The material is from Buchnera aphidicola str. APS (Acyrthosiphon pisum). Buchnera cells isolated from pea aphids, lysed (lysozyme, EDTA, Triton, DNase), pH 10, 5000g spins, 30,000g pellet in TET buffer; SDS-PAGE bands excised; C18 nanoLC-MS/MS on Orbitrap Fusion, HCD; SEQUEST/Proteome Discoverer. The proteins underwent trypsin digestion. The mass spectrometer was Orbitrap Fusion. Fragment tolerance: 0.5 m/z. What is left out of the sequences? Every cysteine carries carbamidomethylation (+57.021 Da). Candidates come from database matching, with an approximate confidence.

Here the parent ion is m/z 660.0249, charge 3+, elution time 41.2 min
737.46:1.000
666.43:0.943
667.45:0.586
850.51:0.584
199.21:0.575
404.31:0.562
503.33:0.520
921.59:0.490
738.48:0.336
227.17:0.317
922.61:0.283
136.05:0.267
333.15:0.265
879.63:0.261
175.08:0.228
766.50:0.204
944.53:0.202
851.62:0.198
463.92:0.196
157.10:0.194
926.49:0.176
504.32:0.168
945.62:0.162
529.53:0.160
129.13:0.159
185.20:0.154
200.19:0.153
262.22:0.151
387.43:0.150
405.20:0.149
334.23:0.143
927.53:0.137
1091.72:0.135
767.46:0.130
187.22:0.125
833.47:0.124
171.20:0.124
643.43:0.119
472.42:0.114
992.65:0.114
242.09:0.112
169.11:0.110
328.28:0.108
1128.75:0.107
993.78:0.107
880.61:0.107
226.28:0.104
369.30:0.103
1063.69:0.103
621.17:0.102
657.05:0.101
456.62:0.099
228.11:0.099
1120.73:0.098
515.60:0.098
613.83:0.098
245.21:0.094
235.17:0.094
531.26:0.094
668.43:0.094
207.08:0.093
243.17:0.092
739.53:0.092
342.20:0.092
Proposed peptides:
#1 LIEATSGNTGIALAYVAASR	firm
Chemical formula: C86H144N24O29
Theoretical neutral mass: 1977.0531 Da
Explained intensity: 61%
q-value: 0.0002
Protein match: Cysteine synthase (cysK, P57171)
Protein positions: 65-84
Neutral mass: 1977.053 Da
Marked peaks: y1+ +R at 175.08 | y2+ +S at 262.22 | y3+ +A at 333.15 | y4+ +A at 404.31 | y5+ +V at 503.33 | y6+ +Y at 666.43 | y7+ +A at 737.46 | y7++ at 369.30 | y8+ +L at 850.51 | y9+ +A at 921.59 | y11+ +GI at 1091.72 | b2+ +LI at 227.17 | b10+ at 944.53 | b11++ +I at 529.53 | b12+ +A at 1128.75 | b14++ +LA at 657.05 | y2-NH3+ at 245.21 | y8-NH3+ at 833.47 | b10-H2O+ at 926.49 | b10-H2O++ at 463.92 | a2+ at 199.21 | a3+ at 328.28 | Imm-Y at 136.05 | y4+ M+1 at 405.20 | y5+ M+1 at 504.32 | y8+ M+1 at 851.62 | y9+ M+1 at 922.61